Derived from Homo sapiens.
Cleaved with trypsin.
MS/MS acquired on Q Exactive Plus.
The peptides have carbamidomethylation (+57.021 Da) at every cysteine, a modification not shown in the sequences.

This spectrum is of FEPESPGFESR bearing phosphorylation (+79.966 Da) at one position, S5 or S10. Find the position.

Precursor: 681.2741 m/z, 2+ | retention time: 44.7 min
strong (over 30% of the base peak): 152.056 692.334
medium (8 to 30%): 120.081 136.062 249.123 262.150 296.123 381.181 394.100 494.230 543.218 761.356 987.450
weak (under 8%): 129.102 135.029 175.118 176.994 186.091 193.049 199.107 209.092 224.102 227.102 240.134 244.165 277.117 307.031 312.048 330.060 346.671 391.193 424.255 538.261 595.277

S5 is the site: FEPES(ph)PGFESR. S5 fits y2 at 262.150, y4 at 538.261 and y6 at 692.334; the alternative, S10, fails to.

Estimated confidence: 99%
Peak assignments: imm. F 120.081, y1 175.118, EP-28 internal 199.107, EP-18 internal 209.092, EP internal 227.102, a2 249.123, y2 262.150, b2 277.117, y6^2+ 346.671, y7-98^2+ 381.181, y3 391.193, PES(ph) internal 394.100, y9-98^2+ 494.230, y4 538.261, y9^2+ 543.218, y5 595.277, y6 692.334, y7-98 761.356, y9-98 987.450